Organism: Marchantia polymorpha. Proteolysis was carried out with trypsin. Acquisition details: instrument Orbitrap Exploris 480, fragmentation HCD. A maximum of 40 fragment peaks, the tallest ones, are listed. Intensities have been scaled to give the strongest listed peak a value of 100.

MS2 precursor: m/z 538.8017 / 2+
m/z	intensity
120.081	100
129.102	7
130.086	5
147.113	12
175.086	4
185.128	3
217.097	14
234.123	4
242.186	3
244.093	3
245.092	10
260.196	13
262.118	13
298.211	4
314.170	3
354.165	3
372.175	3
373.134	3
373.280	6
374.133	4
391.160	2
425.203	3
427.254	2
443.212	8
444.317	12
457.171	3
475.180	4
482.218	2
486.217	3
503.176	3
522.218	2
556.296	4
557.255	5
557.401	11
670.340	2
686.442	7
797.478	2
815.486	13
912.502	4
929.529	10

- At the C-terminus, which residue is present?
  Lysine, written K.

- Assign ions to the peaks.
  y1 at 147.11, y2 at 260.20, y3 at 373.28, y4 at 444.32, y5 at 557.40, y6 at 686.44, y7 at 815.49, y8 at 929.53, b2 at 262.12, b3 at 391.16, y1-H2O at 129.10, y1-NH3 at 130.09, y2-H2O at 242.19, y7-H2O at 797.48, y8-NH3 at 912.50, b2-NH3 at 245.09, b3-NH3 at 374.13, b4-NH3 at 503.18, a2 at 234.12, internal-IA at 185.13, internal-NE at 244.09, internal-IAI at 298.21, internal-EIA at 314.17, internal-EEI-H2O at 354.17, internal-EEI at 372.18, internal-NEE at 373.13, internal-EIAI at 427.25, internal-EEIA at 443.21, internal-NEEI at 486.22, immonium F at 120.08

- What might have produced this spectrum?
  FNEEIAILK, probability 99%

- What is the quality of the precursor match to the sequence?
  A theoretical m/z of 538.8030 puts the error at -2.3 ppm.

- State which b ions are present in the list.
  b2 and b3.

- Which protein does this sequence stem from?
  Mechanosensitive ion channel MscS domain-containing protein (AXG93_1774s1370, A0A176W1U8), residues 678 to 686.